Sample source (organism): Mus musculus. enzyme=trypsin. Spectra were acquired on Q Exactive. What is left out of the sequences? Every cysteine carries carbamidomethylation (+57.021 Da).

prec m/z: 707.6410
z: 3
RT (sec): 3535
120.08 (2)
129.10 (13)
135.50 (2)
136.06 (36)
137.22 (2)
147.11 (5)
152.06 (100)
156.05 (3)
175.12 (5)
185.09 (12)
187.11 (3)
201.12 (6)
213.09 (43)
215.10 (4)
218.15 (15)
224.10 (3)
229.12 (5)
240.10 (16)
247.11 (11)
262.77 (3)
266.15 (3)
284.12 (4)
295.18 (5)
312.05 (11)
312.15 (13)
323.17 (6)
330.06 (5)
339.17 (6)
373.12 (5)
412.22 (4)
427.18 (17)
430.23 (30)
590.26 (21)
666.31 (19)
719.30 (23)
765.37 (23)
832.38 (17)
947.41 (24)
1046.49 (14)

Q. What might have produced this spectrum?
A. GPS[Phospho]VDVEVPDVDLECPDAK (very strong)

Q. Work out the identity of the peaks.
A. y4 at 430.23 | y8 at 947.41 | b8-H3PO4 at 765.37 | y6 at 719.30 | y5 at 590.26 | b7-H3PO4 at 666.31 | y7 at 832.38 | int(PDVD) at 427.18 | y2 at 218.15 | y9 at 1046.49 | int(VPD) at 312.15 | y1-H2O at 129.10 | b4-H3PO4 at 323.17 | y2-NH3 at 201.12 | y1 at 147.11 | int(PDA) at 284.12 | y4-H2O at 412.22 | b3-H3PO4 at 224.10

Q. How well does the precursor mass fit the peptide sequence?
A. theoretical_mz=707.6413; error=-0.4 ppm.

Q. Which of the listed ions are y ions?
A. y1, y2, y4, y5, y6, y7, y8 and y9.

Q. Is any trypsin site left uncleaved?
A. It has none.

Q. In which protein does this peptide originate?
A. AHNAK nucleoprotein (Ahnak, E9Q616), residues 1998 to 2016.